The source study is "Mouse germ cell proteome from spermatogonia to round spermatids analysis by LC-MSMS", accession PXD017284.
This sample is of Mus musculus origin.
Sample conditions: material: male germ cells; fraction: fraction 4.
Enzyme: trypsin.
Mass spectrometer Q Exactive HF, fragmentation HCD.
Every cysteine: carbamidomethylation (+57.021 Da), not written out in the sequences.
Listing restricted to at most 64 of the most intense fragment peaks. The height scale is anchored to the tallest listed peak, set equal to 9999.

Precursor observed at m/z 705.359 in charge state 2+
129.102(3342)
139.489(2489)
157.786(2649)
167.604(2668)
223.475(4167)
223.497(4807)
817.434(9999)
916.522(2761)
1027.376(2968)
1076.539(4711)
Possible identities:
  VPHCVPISAHHR - 90%
Calculated monoisotopic mass: 1408.7146 Da | Matched intensity: 43% | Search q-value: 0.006
Fragment assignments: y7 at 817.434, y8 +V at 916.522, y9 +C at 1076.539